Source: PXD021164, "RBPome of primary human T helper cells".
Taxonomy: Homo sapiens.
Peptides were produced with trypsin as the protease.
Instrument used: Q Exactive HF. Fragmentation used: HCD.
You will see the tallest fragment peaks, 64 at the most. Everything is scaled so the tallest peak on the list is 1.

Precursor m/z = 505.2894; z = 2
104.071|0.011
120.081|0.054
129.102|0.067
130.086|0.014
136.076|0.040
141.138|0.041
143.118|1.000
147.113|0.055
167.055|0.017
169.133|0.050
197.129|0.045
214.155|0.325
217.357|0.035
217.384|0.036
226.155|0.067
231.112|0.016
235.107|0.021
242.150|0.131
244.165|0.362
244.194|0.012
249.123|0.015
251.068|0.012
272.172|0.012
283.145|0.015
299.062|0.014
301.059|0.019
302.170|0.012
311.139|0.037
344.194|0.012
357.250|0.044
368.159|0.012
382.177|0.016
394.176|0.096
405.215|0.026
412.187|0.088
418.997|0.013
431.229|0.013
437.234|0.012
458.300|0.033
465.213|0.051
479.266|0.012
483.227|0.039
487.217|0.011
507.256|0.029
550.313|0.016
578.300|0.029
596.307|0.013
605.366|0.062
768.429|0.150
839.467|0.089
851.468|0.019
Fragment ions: imm(F) 120.08, y1-18 129.10, y1-17 130.09, imm(Y) 136.08, a1 143.12, y1 147.11, a2 214.16, y2-18 226.16, internal-FT-18 231.11, internal-AY 235.11, b2 242.15, y2 244.17, internal-FT 249.12, internal-YF-28 283.15, internal-YF 311.14, y3 357.25, internal-AYF 382.18, internal-YFT-18 394.18, b3 405.22, internal-YFT 412.19, y4 458.30, internal-AYFT 483.23, y5 605.37, y6 768.43, y7 839.47
Candidate: (+57.02)-IAYFTLPK
ID confidence: 90%
Calculated monoisotopic mass: 1008.5644 Da
Precursor mass error: -0.2 ppm
Share of listed intensity explained: 84%
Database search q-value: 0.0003
Neutral mass: 1008.564 Da